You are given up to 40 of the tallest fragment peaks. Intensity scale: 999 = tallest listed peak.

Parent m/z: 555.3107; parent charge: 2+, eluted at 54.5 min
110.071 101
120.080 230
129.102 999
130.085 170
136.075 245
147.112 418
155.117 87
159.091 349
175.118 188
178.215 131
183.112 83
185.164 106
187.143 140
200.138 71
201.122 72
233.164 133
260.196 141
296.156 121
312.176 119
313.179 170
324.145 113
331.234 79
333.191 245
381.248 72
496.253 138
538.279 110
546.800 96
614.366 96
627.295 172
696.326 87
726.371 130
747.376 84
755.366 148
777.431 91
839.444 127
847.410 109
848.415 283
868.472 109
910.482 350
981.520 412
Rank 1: KAALVMYWK
P(correct): 99%
Other possibilities: none
Modifications: none
Molecular formula: C54H84N12O11S
Mass error: -3.1 ppm
Intensity explained: 59%
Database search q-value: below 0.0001
Assignments: 129.10 is y1-H2O; 147.11 is y1; 981.52 is y8; 910.48 is y7; 159.09 is immonium W; 333.19 is y2; 136.08 is immonium Y; 627.30 is y4; 130.09 is y1-NH3; 496.25 is y3; 233.16 is b5-H2O^2+; 839.44 is y6; 546.80 is parent-NH3^2+; 614.37 is b6; 777.43 is b7; 183.11 is b2-NH3; 200.14 is b2

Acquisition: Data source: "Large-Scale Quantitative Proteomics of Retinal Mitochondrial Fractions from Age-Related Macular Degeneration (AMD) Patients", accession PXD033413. Organism: Homo sapiens. The sample: material: retinal pigment epithelium, organelle-enriched fraction; clinical group: early AMD (Minnesota Grading System stage 2). The protease here was trypsin. Mass spectrometer used: Orbitrap Fusion Lumos.